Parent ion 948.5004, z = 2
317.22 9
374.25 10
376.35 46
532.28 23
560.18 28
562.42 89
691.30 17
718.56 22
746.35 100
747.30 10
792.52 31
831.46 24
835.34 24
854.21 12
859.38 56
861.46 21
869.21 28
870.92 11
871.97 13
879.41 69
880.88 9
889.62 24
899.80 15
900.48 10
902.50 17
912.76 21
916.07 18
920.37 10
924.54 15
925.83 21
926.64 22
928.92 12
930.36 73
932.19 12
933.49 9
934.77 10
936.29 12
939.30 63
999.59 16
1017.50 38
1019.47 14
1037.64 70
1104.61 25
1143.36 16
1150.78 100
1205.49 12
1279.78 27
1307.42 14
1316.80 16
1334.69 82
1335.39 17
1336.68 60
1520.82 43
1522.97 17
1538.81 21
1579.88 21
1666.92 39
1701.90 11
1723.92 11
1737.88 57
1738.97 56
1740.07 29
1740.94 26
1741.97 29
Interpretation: (tmt)-SGWGELSASTEWK(tmt)
Posterior probability: 99%
Modifications: a TMT 6/10/11-plex tag on the N-terminus and a TMT 6/10/11-plex tag on K13; Molecular formula: C80[13C]8H132N18[15N]2O26; Monoisotopic mass: 1894.9831 Da; Observed mass: 1894.986 Da
Peak identities: 376.35 is y1 | 562.42 is y2 | 691.30 is y3 | 792.52 is y4 | 879.41 is y5 | 1037.64 is y7 | 1150.78 is y8 | 1279.78 is y9 | 1336.68 is y10 | 1522.97 is y11 | 1579.88 is y12 | 317.22 is b1 | 374.25 is b2 | 560.18 is b3 | 746.35 is b5 | 859.38 is b6 | 1017.50 is b8 | 1104.61 is b9 | 1205.49 is b10 | 1334.69 is b11 | 1520.82 is b12 | 861.46 is y5-H2O | 933.49 is y6-NH3 | 999.59 is b8-H2O | 1316.80 is b11-H2O | 532.28 is a3 | 718.56 is a5 | 831.46 is a6 | 939.30 is precursor-H2O++ | 747.30 is b5 M+1

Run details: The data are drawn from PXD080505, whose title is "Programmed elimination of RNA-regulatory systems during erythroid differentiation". Species listed for the study: Homo sapiens and Mus musculus. Experimental condition: material: sorted blood reticulocytes; method: TMT multiplexed, SPS-MS3 with FAIMS; fraction: BPRP fraction 08. Peptides were produced with trypsin as the protease. Fragmentation used: CID. Fragment tolerance: 0.5 m/z.